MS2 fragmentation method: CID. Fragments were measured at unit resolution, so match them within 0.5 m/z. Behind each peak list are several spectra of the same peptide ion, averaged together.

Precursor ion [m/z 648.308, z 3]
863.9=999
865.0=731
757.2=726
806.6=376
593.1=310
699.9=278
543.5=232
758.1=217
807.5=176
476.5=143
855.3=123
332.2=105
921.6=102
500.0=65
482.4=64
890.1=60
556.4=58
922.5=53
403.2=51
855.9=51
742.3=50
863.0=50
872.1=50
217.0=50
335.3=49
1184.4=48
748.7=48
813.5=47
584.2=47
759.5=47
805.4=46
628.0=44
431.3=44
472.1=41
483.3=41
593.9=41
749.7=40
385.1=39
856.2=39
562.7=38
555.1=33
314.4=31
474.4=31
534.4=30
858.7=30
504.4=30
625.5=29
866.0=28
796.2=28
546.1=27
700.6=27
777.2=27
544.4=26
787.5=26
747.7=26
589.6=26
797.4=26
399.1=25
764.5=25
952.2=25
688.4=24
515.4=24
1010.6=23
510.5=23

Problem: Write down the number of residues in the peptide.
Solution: Residues: 19.

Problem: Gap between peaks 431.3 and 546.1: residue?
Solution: Measured gap 114.8 versus residue mass 115.0: a match to aspartate (D).

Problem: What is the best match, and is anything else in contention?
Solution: TDDVDNVVSGHSNVNGVSK
Reliability: 99%
Other possibilities: none in contention

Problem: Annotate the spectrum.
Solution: 504.4 y5; 500.0 y10²⁺; 543.5 y11²⁺ +S; 593.1 y12²⁺ +V; 757.2 y15²⁺ +DNV; 806.6 y16²⁺ +V; 863.9 y17²⁺ +D; 921.6 y18²⁺ +D; 217.0 b2 +TD; 332.2 b3 +D; 431.3 b4 +V; 546.1 b5 +D; 759.5 b7 +NV; 742.3 b7-NH3

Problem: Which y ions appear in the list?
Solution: y5, y10, y11, y12, y15, y16, y17 and y18.

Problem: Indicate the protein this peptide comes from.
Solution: Uncharacterized protein C63.14 (SPCC63.14, Q9Y7U0), residues 1133 to 1151.

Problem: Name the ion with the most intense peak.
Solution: m/z 863.9 is due to y17²⁺, that is, the last 17 residues (DVDNVVSGHSNVNGVSK), charge 2+.

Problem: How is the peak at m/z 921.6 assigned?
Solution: m/z 921.6: y18²⁺, the last 18 residues (DDVDNVVSGHSNVNGVSK), charge 2+.